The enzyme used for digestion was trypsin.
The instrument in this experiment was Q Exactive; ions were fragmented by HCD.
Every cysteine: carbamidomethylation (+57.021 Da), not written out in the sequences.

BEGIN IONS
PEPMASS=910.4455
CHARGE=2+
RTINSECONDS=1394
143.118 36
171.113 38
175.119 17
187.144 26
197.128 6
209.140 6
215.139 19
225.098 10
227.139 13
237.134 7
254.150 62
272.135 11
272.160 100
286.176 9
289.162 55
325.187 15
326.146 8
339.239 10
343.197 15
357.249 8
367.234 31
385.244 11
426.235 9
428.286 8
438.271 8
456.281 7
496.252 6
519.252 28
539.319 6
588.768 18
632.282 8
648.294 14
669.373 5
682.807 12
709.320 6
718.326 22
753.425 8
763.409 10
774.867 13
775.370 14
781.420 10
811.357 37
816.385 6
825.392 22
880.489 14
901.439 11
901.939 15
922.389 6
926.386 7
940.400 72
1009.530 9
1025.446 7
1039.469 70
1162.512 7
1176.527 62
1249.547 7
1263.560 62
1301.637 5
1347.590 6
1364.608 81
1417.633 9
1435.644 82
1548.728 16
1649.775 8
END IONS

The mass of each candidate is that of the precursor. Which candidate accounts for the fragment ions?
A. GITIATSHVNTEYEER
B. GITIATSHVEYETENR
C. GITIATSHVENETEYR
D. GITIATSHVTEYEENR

Selected: B, GITIATSHVEYETENR.

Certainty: 0.99
Marked peaks: {"272.160": "b3", "1435.644": "y12", "1364.608": "y11", "940.400": "y7", "1039.469": "y8", "1176.527": "y9", "254.150": "b3-H2O", "1263.560": "y10", "289.162": "y2", "171.113": "b2", "811.357": "y6", "143.118": "a2", "367.234": "b4-H2O", "519.252": "y4", "187.144": "internal IT-CO", "825.392": "y14++", "718.326": "y12++", "215.139": "internal IT", "588.768": "y9++", "175.119": "y1", "1548.728": "y13", "901.939": "precursor-NH3++", "648.294": "y5", "775.370": "y13++ isotope", "880.489": "b9", "774.867": "y13++", "682.807": "y11++", "901.439": "precursor-H2O++", "385.244": "b4", "272.135": "y2-NH3", "225.098": "internal SH", "763.409": "b8-H2O", "781.420": "b8", "286.176": "internal TIA", "1009.530": "b10", "1417.633": "y12-H2O", "438.271": "b5-H2O", "326.146": "internal TSH", "357.249": "a4", "1649.775": "y14", "632.282": "y10++", "753.425": "a8", "428.286": "a5", "456.281": "b5", "237.134": "internal HV", "709.320": "y12-H2O++", "539.319": "b6-H2O", "1347.590": "y11-NH3", "922.389": "y7-H2O", "209.140": "internal HV-CO", "816.385": "y14-H2O++", "197.128": "internal IT-H2O", "1301.637": "b12"}